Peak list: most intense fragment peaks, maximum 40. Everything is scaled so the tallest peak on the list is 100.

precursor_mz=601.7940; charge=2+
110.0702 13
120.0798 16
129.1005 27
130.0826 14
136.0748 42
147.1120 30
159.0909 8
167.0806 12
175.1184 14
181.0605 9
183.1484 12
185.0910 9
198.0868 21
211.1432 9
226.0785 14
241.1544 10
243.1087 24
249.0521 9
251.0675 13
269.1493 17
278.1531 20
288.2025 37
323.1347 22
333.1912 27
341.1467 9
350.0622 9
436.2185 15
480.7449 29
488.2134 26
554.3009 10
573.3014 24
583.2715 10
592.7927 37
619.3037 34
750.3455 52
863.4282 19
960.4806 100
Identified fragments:
y1 +R	175.1184
y2 +L	288.2025
y5 +TDD	619.3037
y6 +M	750.3455
y7 +L	863.4282
y8 +P	960.4806
y8^2	480.7449
b2 +QN	243.1087
b3-NH3	323.1347
b4-NH3	436.2185
p-H2O^2	592.7927
PL-CO internal	183.1484
PL internal	211.1432
Assignment: QNPLMTDDLR (prob. 50%); alternatively QNPLMTDDIR (prob. 50%)
These differ only by I and L, which have the same mass.

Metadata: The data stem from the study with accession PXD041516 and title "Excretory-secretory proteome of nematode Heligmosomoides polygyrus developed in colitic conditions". The sample under study is from Heligmosomoides polygyrus bakeri. Recorded for this sample: material: excretory-secretory products; time: L4 stage (6 days post infection). For digestion, trypsin was used. Instrument | LTQ Orbitrap Elite.